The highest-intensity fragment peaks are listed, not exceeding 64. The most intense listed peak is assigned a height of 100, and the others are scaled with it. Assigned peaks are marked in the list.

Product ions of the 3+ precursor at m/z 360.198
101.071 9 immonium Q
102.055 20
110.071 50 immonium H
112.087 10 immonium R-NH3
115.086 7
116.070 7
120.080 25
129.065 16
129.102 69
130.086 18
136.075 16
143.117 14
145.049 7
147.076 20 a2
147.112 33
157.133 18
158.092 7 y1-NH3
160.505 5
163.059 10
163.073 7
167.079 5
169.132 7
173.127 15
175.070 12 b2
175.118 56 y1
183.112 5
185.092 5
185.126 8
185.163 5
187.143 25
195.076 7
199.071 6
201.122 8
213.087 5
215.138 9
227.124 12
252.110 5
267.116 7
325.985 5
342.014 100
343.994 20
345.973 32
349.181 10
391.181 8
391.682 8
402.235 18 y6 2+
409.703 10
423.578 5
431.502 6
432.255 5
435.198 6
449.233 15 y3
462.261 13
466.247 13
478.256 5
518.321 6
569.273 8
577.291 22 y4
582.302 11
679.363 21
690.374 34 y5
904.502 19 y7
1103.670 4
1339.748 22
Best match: SSTLLQHHR
Confidence in the match: good
Runners-up: SSTLIHHQR - speculative
Another sequence also explains some of the peaks.
Theoretical neutral mass: 1077.5679 Da
From protein: Zinc finger protein 768 (ZNF768, Q9H5H4)
Protein's organism: Homo sapiens
Measured neutral mass: 1077.572 Da
Order not fixed by the main ion series: none

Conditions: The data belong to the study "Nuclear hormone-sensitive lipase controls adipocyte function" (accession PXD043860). organism=Homo sapiens. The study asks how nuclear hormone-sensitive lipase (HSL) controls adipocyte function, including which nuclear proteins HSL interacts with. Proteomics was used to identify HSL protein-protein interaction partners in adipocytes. Cleavage enzyme: trypsin. Run on Q Exactive. The peak lists were processed by MaxQuant, which moves fragments of known charge to their 1+ m/z.